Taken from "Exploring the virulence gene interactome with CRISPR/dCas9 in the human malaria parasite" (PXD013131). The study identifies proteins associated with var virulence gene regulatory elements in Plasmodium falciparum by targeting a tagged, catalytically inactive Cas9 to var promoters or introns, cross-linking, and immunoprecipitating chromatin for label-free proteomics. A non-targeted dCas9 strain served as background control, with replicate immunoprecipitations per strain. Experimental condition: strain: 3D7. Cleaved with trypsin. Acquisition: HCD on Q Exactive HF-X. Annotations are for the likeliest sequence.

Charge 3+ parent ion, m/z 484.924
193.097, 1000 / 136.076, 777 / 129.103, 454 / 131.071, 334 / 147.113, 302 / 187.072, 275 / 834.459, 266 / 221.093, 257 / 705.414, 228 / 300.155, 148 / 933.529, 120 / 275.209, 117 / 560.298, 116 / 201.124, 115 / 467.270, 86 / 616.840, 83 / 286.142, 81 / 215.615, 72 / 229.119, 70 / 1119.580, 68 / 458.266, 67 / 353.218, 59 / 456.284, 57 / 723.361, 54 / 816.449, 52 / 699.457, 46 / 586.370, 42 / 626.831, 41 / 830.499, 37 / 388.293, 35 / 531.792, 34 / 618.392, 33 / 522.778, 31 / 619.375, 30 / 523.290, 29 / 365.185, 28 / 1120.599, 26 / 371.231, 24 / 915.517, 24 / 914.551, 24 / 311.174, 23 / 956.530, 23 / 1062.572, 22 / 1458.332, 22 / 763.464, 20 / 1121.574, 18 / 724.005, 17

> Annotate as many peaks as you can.
* 147.113 = y1 +K
* 275.209 = y2 +K
* 388.293 = y3 +I
* 618.392 = y5 +ET
* 705.414 = y6 +S
* 353.218 = y6++
* 834.459 = y7 +E
* 933.529 = y8 +V
* 467.270 = y8++
* 1062.572 = y9 +E
* 531.792 = y9++
* 1119.580 = y10 +G
* 560.298 = y10++
* 616.840 = y11++ +L
* 221.093 = b2 +GY
* 129.103 = y1-H2O
* 816.449 = y7-H2O
* 915.517 = y8-H2O
* 458.266 = y8-H2O++
* 522.778 = y9-H2O++
* 193.097 = a2
* 187.072 = GE internal
* 201.124 = EV-CO internal
* 229.119 = EV internal
* 286.142 = GEV internal
* 300.155 = LGE internal
* 136.076 = Y immonium

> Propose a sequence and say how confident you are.
GYLGEVESETIKK
Chance of being right: 0.99
Close rivals: -

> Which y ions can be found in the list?
y1, y2, y3, y5, y6, y7, y8, y9, y10 and y11.

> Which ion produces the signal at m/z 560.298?
Ion y10++ is the peak at m/z 560.298: the last 10 residues (GEVESETIKK), charge 2+.

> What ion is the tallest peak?
Peak at m/z 193.097, assigned a2: the first 2 residues (GY), charge 1+, minus CO.

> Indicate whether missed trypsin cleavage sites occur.
Missed cleavages: 1; C-terminal to K12.